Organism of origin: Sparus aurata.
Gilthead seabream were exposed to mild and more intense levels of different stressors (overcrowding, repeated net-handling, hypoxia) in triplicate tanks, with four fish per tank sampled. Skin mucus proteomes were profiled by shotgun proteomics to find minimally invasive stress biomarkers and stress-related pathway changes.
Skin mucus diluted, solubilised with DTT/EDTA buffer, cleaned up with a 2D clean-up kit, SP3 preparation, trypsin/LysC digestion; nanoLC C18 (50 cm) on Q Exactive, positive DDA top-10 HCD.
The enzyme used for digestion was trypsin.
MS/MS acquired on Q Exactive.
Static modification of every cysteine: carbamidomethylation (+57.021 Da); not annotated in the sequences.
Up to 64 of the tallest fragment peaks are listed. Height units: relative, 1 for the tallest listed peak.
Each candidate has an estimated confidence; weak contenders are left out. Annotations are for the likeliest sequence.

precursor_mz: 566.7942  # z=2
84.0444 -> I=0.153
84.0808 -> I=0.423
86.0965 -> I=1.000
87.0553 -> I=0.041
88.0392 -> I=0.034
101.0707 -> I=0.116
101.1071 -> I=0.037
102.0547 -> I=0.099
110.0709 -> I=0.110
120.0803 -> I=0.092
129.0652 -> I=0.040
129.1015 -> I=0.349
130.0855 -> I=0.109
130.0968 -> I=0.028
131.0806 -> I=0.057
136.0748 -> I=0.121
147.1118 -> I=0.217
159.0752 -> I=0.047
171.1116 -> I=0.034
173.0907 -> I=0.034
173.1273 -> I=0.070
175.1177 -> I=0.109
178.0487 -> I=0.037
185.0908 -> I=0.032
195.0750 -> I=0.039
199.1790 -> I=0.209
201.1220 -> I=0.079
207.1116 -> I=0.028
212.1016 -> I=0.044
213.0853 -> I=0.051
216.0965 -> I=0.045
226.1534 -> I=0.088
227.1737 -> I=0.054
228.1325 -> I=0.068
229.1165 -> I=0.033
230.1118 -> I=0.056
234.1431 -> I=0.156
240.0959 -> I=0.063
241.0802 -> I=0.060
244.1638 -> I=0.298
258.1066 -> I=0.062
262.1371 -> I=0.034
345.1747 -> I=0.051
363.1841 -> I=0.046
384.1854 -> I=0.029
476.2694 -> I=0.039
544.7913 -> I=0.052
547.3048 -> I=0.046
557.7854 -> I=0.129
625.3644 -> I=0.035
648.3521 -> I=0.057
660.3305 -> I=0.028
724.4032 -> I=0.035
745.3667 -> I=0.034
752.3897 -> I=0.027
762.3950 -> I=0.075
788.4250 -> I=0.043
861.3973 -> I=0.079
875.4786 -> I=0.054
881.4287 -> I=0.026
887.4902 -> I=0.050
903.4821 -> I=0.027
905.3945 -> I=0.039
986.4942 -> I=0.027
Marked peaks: 147.1118 (y1), 234.1431 (y2), 363.1841 (y3), 476.2694 (y4), 547.3048 (y5), 648.3521 (y6), 762.3950 (y7), 875.4786 (y8), 258.1066 (b2), 129.1015 (y1-H2O), 130.0855 (y1-NH3), 345.1747 (y3-H2O), 745.3667 (y7-NH3), 240.0959 (b2-H2O), 241.0802 (b2-NH3), 752.3897 (b7-H2O), 881.4287 (b8-H2O), 101.0707 (a1), 230.1118 (a2), 557.7854 (p-H2O^2), 173.0907 (int. TA), 216.0965 (int. NT), 228.1325 (int. IN), 84.0444 (imm(E-H2O)), 84.0808 (imm(K-NH3)), 86.0965 (imm(L/I)), 87.0553 (imm(N)), 101.1071 (imm(K)), 102.0547 (imm(E))
Assignment: QEINTALESK 99%
Modified residues: none
Calculated monoisotopic mass: 1131.5772 Da
Precursor mass error: -2.9 ppm
Bonds covered: 8 of 9
Protein: Rho-associated protein kinase (ROCK1, A0A671XTD3)
Species: Sparus aurata
Observed mass: 1131.574 Da
Residues the ladder does not order: Q1-E2